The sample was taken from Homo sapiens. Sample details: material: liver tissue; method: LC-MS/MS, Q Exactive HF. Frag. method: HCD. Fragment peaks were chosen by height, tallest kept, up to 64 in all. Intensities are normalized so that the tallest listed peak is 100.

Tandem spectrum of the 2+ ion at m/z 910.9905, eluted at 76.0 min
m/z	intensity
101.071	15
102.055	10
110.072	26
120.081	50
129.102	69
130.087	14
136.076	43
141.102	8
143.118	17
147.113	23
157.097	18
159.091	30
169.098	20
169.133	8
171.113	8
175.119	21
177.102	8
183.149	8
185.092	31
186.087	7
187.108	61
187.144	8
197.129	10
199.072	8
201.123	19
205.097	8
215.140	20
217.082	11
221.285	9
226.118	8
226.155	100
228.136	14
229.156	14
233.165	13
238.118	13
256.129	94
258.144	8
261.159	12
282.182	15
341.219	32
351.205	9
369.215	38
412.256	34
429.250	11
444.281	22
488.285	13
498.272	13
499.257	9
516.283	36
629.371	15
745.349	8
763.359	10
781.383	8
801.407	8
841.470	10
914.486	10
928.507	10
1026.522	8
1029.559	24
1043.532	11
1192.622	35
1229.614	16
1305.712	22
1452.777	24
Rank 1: SPALFIYTSGTTGLPKPA [99%]
Calculated monoisotopic mass: 1819.9720 Da; Cleavages seen: 9 of 17; Species: Homo sapiens; Measured neutral mass: 1819.966 Da; Stretches of unproven order: S1-P2, S9-L14, P15-K16, P17-A18
Assignments: 226.155 PK internal, 256.129 b3+, 187.108 y2+, 120.081 immonium F, 136.076 immonium Y, 369.215 b4+, 516.283 b5+, 1192.622 y12+, 412.256 y4+, 341.219 a4+, 185.092 b2+, 1452.777 y14+, 1029.559 y11+, 1305.712 y13+, 169.098 y2-H2O+, 157.097 a2+, 143.118 GL-CO internal, 629.371 b6+, 282.182 PAL internal, 228.136 a3+, 238.118 b3-H2O+, 498.272 b5-H2O+, 488.285 a5+, 233.165 LF-CO internal, 261.159 LF internal, 429.250 PALF internal, 928.507 y10+, 351.205 b4-H2O+, 171.113 GL internal